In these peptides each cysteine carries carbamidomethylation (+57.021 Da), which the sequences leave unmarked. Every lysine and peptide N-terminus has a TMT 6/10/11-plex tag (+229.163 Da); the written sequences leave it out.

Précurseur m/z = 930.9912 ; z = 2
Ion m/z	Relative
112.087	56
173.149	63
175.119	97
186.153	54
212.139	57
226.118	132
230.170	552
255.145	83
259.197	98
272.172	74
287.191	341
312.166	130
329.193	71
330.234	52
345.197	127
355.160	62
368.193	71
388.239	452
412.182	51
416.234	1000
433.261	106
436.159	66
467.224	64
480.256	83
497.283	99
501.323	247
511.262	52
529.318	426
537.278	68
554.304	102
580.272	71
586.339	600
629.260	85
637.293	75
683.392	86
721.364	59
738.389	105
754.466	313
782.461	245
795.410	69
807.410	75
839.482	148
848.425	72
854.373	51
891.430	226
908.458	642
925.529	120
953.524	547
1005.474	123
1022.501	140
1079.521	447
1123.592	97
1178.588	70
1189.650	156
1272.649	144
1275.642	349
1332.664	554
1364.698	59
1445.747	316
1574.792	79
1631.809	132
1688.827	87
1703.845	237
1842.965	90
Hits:
- GELGPVGNP(+15.99)GP(+15.99)AGPAGPR - 0.75
Annotation:
- 112.09: R-17 immonium
- 175.12: y_1
- 226.12: internal-AGP
- 230.17: intact tag
- 255.15: y_2-17
- 259.20: a_1
- 272.17: y_2
- 287.19: b_1
- 312.17: y_3-17
- 329.19: y_3
- 355.16: internal-P(+15.99)GP(+15.99)A
- 368.19: internal-PVGN
- 388.24: a_2
- 412.18: internal-P(+15.99)GP(+15.99)AG
- 416.23: b_2
- 467.22: internal-P(+15.99)AGPAG
- 480.26: y_5-17
- 497.28: y_5
- 501.32: a_3
- 529.32: b_3
- 537.28: y_6-17
- 554.30: y_6
- 586.34: b_4
- 683.39: b_5
- 721.36: y_8-17
- 738.39: y_8
- 754.47: a_6
- 782.46: b_6
- 795.41: y_9
- 839.48: b_7
- 891.43: y_10-17
- 908.46: y_10
- 925.53: a_8
- 953.52: b_8
- 1005.47: y_11-17
- 1022.50: y_11
- 1079.52: y_12
- 1123.59: b_10
- 1178.59: y_13
- 1275.64: y_14
- 1332.66: y_15
- 1364.70: b_13
- 1445.75: y_16
- 1574.79: y_17

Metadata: In terms of species, the sample is from Mus musculus. Sample conditions: strain: C57BL/6J; genotype: wild type. The digestion used trypsin. Instrument for these spectra: Orbitrap Fusion Lumos.